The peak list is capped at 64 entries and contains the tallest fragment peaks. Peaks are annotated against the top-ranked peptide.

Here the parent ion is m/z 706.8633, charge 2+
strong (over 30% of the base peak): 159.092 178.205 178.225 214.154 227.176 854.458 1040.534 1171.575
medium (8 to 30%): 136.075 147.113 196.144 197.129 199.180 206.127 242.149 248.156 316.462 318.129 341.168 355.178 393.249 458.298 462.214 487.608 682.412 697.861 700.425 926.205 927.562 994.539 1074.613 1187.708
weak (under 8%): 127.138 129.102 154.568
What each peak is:
* 854.458 = y6
* 1171.575 = y8
* 214.154 = a2
* 159.092 = imm W
* 1040.534 = y7
* 242.149 = b2
* 147.113 = y1
* 697.861 = parent-H2O^2
* 393.249 = y3
* 355.178 = b3-H2O
* 462.214 = internal FWQ
* 129.102 = y1-H2O
Candidate sequences: {"QIMWFWQFVK": "very high, 99%"}
Chemical formula: C72H97N15O13S
Monoisotopic mass: 1411.7111 Da
Mass error: +0.7 ppm
Explained intensity: 42%
Protein match: E3 ubiquitin-protein ligase Itchy homolog (ITCH, Q96J02)
Position in protein: 808-817
Species: Homo sapiens
Precursor neutral mass: 1411.712 Da
Residues the ladder does not order: Q1-I2, F5-Q7, F8-V9
Likely also present: ILIFNIEIPITK/2 at m/z 707.44, with b2 227.176, y4 458.298, y6 700.425, y9 1074.613, y10 1187.708

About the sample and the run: The sample originates from Homo sapiens. The sample: strain: HEK293T; material: cells; genotype: mysterin RING finger mutant (H4014N) overexpression; extract: K-ε-GG ubiquitin remnant peptide enrichment. The digestion used trypsin. These are HCD spectra acquired on Orbitrap Fusion Lumos.